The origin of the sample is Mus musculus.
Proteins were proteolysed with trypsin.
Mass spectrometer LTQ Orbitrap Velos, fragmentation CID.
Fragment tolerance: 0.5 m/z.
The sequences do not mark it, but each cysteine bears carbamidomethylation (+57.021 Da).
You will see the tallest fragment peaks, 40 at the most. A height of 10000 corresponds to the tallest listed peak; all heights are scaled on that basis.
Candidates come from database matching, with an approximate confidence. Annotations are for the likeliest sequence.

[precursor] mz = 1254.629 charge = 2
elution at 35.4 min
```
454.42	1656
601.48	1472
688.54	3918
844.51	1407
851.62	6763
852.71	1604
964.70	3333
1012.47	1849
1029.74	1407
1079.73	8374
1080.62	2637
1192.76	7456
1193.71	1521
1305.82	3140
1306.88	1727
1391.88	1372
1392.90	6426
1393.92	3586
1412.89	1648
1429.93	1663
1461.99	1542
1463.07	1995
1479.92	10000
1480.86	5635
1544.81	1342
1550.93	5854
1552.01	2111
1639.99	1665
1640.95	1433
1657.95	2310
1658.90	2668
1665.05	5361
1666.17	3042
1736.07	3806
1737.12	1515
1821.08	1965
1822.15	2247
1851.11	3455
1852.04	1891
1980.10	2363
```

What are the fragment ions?
1479.92 y12
1079.73 y8
1192.76 y9
851.62 y6
1392.90 y11
1550.93 y13
1480.86 y12 M+1
1665.05 y14
688.54 y5
1736.07 y15
1393.92 y11 M+1
1851.11 y16
964.70 y7
1305.82 y10
1666.17 y14 M+1
1658.90 b17 M+1
1080.62 y8 M+1
1657.95 b17
1822.15 b18 M+1
1552.01 y13 M+1
1821.08 b18
1852.04 y16 M+1
1306.88 y10 M+1
1639.99 b17-H2O
1429.93 b15
454.42 y3
1412.89 b15-NH3
852.71 y6 M+1
1461.99 y12-H2O
1193.71 y9 M+1
1737.12 y15 M+1
601.48 y4
844.51 b9
1029.74 b11
1544.81 b16

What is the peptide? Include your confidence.
#1 ATGATQQDANASSLLDIYSFWLK(+8.01) | 0.99

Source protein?
EG331392 protein (Gm5124, B2RQA0), residues 37 to 59.